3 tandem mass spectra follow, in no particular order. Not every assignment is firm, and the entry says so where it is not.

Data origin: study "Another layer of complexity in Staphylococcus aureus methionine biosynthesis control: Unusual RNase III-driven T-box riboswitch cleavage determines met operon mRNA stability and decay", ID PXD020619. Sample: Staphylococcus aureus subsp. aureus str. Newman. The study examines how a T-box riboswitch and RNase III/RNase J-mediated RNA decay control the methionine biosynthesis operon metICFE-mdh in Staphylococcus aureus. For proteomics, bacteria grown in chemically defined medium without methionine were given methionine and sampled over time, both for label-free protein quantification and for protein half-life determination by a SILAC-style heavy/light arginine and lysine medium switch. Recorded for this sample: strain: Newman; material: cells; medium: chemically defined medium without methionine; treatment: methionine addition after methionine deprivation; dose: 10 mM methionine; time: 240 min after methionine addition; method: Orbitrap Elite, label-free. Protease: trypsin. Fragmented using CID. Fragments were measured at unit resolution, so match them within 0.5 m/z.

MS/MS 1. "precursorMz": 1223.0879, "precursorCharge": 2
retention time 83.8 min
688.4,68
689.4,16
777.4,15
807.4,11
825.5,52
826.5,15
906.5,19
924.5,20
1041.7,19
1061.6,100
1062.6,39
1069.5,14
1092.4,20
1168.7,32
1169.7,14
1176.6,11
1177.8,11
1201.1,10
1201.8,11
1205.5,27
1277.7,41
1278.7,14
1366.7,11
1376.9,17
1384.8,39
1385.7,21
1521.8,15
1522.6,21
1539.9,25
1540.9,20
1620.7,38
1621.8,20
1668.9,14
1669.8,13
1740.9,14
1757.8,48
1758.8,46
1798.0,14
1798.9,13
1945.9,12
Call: VYTHFEEYVTDHVHPMTALR, 0.99
Peak annotations: 688.4 y6 | 825.5 y7 | 924.5 y8 | 1061.6 y9 | 1176.6 y10 | 1277.7 y11 | 1376.9 y12 | 1539.9 y13 | 1668.9 y14 | 1798.0 y15 | 1041.7 y17^2 | 1092.4 y18^2 | 777.4 b6 | 906.5 b7 | 1069.5 b8 | 1168.7 b9 | 1384.8 b11 | 1521.8 b12 | 1620.7 b13 | 1757.8 b14 | 807.4 y7-H2O | 1366.7 b11-H2O | 689.4 y6 iso1 | 826.5 y7 iso1 | 1062.6 y9 iso1 | 1169.7 b9 iso1 | 1278.7 y11 iso1 | 1385.7 b11 iso1 | 1540.9 y13 iso1 | 1621.8 b13 iso1 | 1669.8 y14 iso1 | 1758.8 b14 iso1 | 1798.9 y15 iso1

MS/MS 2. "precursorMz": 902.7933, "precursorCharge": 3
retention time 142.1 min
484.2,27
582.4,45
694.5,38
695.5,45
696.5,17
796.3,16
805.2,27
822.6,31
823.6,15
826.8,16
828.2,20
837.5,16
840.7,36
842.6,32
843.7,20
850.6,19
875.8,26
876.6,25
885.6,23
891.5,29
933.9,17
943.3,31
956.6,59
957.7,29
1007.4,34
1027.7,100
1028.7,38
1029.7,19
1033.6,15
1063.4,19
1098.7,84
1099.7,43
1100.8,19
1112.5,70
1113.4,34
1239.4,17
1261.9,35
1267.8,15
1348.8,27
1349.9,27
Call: [Gln->pyro-Glu]-QDKEPLKPNPDLSYAANFLYMLR, 0.50 / [Gln->pyro-Glu]-QDKEPIKPNPDLSYAANFLYMLR, 0.50
Leucine and isoleucine cannot be told apart here.
Peak annotations (best match): 582.4 y4 | 695.5 y5 | 842.6 y6 | 956.6 y7 | 1027.7 y8 | 1098.7 y9 | 1261.9 y10 | 1348.8 y11 | 837.5 y14^2 | 943.3 y16^2 | 1007.4 y17^2 | 1112.5 y19^2 | 484.2 b4 | 694.5 b6 | 822.6 b7 | 1033.6 b9 | 805.2 b14^2 | 840.7 b15^2 | 1063.4 b19^2 | 885.6 y15-H2O^2 | 696.5 y5 iso1 | 823.6 b7 iso1 | 843.7 y6 iso1 | 957.7 y7 iso1 | 1028.7 y8 iso1 | 1099.7 y9 iso1 | 1349.9 y11 iso1

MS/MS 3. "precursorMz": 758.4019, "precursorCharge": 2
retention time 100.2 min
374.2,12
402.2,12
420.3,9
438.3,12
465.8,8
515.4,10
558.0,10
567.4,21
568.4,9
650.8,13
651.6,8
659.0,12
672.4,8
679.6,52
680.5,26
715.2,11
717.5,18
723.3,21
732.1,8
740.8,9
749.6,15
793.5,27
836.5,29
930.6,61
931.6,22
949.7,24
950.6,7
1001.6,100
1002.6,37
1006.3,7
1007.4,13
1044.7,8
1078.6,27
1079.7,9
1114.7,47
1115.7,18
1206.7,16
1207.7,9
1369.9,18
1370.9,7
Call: SAGWIAHILEQYK, 0.99
Peak annotations: 438.3 y3 | 567.4 y4 | 680.5 y5 | 793.5 y6 | 930.6 y7 | 465.8 y7^2 | 1001.6 y8 | 1114.7 y9 | 558.0 y9^2 | 679.6 y11^2 | 715.2 y12^2 | 402.2 b4 | 515.4 b5 | 723.3 b7 | 836.5 b8 | 949.7 b9 | 1078.6 b10 | 1206.7 b11 | 1369.9 b12 | 420.3 y3-H2O | 374.2 a4 | 749.6 precursor-H2O^2 | 931.6 y7 iso1 | 950.6 b9 iso1 | 1002.6 y8 iso1 | 1079.7 b10 iso1 | 1115.7 y9 iso1 | 1207.7 b11 iso1 | 1370.9 b12 iso1